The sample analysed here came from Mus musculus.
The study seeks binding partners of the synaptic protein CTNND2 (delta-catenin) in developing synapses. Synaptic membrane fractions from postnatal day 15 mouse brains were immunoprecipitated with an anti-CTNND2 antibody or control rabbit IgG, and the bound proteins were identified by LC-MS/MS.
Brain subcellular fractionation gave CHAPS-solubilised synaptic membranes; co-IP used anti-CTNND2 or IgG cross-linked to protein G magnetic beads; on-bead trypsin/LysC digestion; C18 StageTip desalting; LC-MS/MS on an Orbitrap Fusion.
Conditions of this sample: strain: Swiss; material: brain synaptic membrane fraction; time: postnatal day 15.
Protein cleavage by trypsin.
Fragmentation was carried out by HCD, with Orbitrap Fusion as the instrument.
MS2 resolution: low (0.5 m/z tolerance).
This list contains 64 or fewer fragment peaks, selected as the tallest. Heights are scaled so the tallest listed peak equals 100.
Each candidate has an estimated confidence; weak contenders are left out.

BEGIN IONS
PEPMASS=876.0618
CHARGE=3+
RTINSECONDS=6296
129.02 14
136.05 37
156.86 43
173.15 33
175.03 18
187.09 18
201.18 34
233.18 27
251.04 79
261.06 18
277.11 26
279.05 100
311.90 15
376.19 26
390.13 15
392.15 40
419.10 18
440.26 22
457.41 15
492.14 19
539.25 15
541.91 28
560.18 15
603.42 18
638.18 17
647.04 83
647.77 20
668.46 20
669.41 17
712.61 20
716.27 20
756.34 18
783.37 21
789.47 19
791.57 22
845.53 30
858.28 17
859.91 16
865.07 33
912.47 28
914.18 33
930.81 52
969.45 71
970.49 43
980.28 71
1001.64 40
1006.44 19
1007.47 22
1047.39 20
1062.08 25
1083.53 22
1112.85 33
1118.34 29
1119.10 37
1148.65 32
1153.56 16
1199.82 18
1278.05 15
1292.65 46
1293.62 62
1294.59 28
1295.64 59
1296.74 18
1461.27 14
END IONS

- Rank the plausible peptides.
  {"DYIFEVMDCSMPLIGEHQVEDR": "99%"}

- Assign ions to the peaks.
  279.05 is b2, 647.04 is y11^2+, 251.04 is a2, 980.28 is y17^2+, 969.45 is y8, 930.81 is y16^2+, 1292.65 is y11, 970.49 is y8 M+1, 392.15 is b3, 136.05 is imm Y, 865.07 is y15^2+, 1118.34 is y19^2+, 912.47 is y7, 541.91 is y9^2+, 783.37 is y6, 712.61 is y12^2+, 716.27 is b12^2+, 756.34 is y13^2+, 419.10 is y3, 175.03 is y1, 261.06 is b2-18, 858.28 is b15^2+, 539.25 is b4

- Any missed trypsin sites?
  No missed sites.

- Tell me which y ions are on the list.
  y1, y3, y6, y7, y8, y9, y11, y12, y13, y15, y16, y17 and y19.

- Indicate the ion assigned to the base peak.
  The identity of the m/z 279.05 peak is b2: the first 2 residues (DY), charge 1+.

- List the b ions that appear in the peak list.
  b2, b3, b4, b12 and b15.